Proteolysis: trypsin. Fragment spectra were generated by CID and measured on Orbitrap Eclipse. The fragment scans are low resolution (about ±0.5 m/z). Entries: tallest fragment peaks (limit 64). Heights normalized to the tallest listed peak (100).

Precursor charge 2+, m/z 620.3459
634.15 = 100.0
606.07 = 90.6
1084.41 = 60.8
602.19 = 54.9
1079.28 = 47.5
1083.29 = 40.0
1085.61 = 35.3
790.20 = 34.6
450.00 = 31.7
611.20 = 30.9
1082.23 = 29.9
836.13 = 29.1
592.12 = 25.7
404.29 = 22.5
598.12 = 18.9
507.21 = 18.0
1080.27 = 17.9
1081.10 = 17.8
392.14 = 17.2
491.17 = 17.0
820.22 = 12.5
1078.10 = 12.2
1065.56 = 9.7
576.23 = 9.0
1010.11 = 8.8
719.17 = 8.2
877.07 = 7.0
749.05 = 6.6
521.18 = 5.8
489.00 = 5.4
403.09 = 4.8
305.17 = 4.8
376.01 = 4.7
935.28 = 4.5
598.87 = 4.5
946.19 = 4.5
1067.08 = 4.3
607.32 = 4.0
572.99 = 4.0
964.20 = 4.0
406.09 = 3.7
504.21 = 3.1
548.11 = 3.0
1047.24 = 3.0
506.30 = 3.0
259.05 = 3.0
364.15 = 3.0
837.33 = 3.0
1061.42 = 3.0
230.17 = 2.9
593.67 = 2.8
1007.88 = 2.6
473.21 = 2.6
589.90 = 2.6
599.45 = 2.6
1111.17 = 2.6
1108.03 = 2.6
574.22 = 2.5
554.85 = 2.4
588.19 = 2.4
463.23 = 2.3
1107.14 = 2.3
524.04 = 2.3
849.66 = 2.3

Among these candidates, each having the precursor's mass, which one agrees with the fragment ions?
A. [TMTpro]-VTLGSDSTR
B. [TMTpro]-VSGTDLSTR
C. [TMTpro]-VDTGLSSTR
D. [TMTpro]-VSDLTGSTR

[TMTpro]-VSDLTGSTR, listed as D.

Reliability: 0.99
Fragment assignments:
634.15 → y6
606.07 → b3
611.20 → p-H2O^2
836.13 → y8
404.29 → b1
491.17 → b2
820.22 → b5
1065.56 → b8
719.17 → b4
521.18 → y5
403.09 → y4-NH3
376.01 → a1
946.19 → b7-H2O
964.20 → b7
1047.24 → b8-H2O
259.05 → y2-NH3
837.33 → y8+i
473.21 → b2-H2O
588.19 → b3-H2O
463.23 → a2